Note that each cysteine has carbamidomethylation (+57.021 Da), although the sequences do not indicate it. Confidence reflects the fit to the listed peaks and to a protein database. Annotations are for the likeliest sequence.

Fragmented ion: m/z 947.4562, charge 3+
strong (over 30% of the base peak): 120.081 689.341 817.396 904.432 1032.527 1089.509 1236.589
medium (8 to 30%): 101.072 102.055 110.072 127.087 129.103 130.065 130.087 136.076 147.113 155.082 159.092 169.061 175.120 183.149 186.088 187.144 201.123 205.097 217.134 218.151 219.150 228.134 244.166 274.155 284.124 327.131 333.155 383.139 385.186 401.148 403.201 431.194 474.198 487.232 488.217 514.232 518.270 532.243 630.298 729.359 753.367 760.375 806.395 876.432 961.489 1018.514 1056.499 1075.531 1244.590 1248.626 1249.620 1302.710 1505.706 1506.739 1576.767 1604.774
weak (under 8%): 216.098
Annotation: y1 (147.113); y2 (218.151); y4 (518.270); y6 (689.341); y7 (760.375); y8 (817.396); y9 (904.432); y11 (1089.509); y12 (1236.589); y19++ (1056.499); b3 (284.124); b4 (431.194); b5 (488.217); b7 (729.359); b8 (876.432); b9 (1032.527); b11 (1244.590); b13 (1505.706); b13++ (753.367); b14 (1604.774); y1-H2O (129.103); y1-NH3 (130.087); y2-NH3 (201.123); b2-H2O (169.061); a1 (102.055); a4 (403.201); internal GP-CO (127.087); internal GP (155.082); internal GQ (186.088); internal FG (205.097); internal QS (216.098); internal PDN (327.131); internal FGQ (333.155); internal PDNF (474.198); immonium Q (101.072); immonium F (120.081); immonium W (159.092)
Candidate: [Acetyl]-SGPFGQIFRPDNFVFGQSGAGNNWAK (confidence 0.99)
Monoisotopic mass: 2839.3467 Da
Precursor mass error: +0.0 ppm
Matched intensity: 70%
Measured neutral mass: 2839.347 Da
Order not shown by the fragments: S1-P3, Q6-I7, P10-D11, N12-F13, G16-Q17, G21-N22, N23-W24

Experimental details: This sample is of Homo sapiens origin. Experimental condition: run type: fraction series; material: post-mortem brain tissue; clinical group: dementia; fraction: ERLIC fraction 04. Enzymatic digestion was performed using trypsin. Fragmentation was carried out by HCD.